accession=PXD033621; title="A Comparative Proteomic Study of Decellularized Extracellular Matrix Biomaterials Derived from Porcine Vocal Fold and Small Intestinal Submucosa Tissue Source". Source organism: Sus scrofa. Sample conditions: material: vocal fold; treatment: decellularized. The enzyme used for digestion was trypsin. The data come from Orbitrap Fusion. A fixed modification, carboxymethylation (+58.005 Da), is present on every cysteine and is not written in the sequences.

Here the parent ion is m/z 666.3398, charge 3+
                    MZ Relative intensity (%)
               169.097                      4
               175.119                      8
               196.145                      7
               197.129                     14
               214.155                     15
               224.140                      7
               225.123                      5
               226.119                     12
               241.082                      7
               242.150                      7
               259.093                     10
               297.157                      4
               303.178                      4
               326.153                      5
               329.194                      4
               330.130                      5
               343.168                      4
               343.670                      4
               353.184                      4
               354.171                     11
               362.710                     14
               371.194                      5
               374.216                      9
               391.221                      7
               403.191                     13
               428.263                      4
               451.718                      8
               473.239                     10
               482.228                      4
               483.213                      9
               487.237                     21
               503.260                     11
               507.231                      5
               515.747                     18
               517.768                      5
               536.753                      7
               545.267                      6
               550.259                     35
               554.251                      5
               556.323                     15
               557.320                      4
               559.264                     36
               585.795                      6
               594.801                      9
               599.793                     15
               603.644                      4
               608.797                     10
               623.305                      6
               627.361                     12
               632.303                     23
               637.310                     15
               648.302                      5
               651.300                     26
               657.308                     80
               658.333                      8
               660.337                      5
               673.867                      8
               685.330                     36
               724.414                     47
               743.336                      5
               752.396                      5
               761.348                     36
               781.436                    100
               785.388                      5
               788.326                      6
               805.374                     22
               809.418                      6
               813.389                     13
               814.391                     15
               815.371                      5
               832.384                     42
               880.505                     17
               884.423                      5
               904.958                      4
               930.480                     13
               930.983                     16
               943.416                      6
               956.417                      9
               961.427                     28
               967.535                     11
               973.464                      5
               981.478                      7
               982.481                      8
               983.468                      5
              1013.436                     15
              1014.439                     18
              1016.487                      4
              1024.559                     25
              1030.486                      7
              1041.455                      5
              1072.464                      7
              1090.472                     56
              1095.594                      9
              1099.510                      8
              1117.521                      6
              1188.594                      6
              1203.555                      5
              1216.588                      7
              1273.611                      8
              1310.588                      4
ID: HGNRGEPGPAGSVGPAGAVGPR, confident, 99%
Modifications: none
Theoretical neutral mass: 1995.9987 Da
Mass error: -0.6 ppm
Matched intensity: 49%
Backbone bonds with an ion: 14 of 21
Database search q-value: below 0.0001
Protein match: Collagen type I alpha 2 chain (COL1A2, A0A8W4FM91)
Position in protein: 977-998
Measured neutral mass: 1995.998 Da
Explained peaks:
mz,ion
169.097,int(PA)
175.119,y1
226.119,int(GPA)
297.157,int(PAGA)
326.153,b6++
329.194,y3
362.710,y8++
391.221,y9++
403.191,b8++
428.263,y4
451.718,b9++
487.237,b10++
507.231,b11-NH3++
515.747,b11++
550.259,b12-H2O++
556.323,y6
559.264,b12++
599.793,b13-H2O++
608.797,b13++
623.305,a6
627.361,y7
637.310,b14++
651.300,b6
660.337,prec-H2O+++
673.867,y16++
724.414,y8
781.436,y9
785.388,b18++
805.374,b8
880.505,y10
884.423,b9-H2O
930.480,y21++
930.983,y21++ isotope
967.535,y11
973.464,b10
1024.559,y12
1030.486,b11
1095.594,y13
1099.510,b12-H2O
1117.521,b12
1188.594,a13
1216.588,b13
1273.611,b14